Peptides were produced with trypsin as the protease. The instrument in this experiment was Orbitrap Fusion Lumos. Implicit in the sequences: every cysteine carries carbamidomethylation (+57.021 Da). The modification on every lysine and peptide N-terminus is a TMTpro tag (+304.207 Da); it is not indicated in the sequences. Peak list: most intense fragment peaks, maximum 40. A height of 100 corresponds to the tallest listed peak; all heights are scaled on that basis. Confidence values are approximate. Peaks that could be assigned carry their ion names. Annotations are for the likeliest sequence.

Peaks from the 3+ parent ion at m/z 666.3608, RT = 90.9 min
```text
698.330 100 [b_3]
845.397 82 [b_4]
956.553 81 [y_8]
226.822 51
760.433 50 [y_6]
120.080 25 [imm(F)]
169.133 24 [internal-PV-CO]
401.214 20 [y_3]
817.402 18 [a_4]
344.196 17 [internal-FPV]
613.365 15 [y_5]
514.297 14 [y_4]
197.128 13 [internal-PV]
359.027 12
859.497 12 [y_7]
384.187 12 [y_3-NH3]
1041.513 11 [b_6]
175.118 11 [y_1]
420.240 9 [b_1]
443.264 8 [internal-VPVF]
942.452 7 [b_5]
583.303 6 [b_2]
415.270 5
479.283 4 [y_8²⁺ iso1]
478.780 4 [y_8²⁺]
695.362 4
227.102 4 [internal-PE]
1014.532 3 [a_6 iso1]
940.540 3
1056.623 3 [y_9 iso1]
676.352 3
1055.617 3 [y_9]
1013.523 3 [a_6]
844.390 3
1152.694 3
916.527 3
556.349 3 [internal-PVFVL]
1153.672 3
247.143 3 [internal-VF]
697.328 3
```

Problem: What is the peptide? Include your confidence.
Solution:
1. DYDFPVPVFVLPER (confidence 0.99)

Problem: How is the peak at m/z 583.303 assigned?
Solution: The peak at m/z 583.303 comes from b_2, that is, the first 2 residues (DY), charge 1+.

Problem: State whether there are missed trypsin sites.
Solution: Missed sites: 0.